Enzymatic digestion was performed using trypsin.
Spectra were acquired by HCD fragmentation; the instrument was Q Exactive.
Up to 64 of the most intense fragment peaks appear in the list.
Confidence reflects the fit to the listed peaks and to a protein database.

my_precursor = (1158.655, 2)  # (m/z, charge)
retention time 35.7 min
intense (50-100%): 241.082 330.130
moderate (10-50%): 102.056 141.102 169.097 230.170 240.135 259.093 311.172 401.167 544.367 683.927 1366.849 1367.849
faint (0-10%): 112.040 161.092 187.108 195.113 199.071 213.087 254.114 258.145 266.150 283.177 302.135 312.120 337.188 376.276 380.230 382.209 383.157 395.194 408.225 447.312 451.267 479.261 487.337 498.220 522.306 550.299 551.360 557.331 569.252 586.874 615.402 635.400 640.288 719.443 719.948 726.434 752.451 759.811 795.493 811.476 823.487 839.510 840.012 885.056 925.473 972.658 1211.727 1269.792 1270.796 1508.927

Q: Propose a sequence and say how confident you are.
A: (ac)-SEAAPAAPAAAPPAEK(tmt)APAK(tmt)
Reliability: very strong, 99%

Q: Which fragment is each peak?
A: y1 +K(tmt) (376.276), y2 +A (447.312), y3 +P (544.367), y4 +A (615.402), y5 +K(tmt) (972.658), y8 +PAE (1269.792), y9 +P (1366.849), y10^2+ +A (719.443), y11 +A (1508.927), b2 +(ac)-SE (259.093), b3 +A (330.130), b4 +A (401.167), b5 +P (498.220), b6 +A (569.252), b7 +A (640.288), b2-H2O (241.082), b3-H2O (312.120), b4-H2O (383.157), a1 (102.056), a3 (302.135), int(AP-CO) (141.102), int(AP) (169.097), int(PP) (195.113), int(AAP) (240.135), int(APP) (266.150), int(AAPA) (311.172), int(PAAP) (337.188), int(PPAE) (395.194), int(PAAPA) (408.225), int(PAAPAA) (479.261), int(PAEK(tmt)A) (726.434), int(PPAEK(tmt)) (752.451), int(PPAEK(tmt)A) (823.487), cleaved tag (230.170), y10^2+ 13C (719.948), y8 13C (1270.796), y9 13C (1367.849)

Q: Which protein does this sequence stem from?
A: Histone H1.2 (H1-2, P15864), residues 2 to 21.

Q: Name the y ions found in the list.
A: y1, y2, y3, y4, y5, y8, y9, y10 and y11.

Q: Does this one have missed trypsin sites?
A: Cleavage did not occur after K16; the total is 1.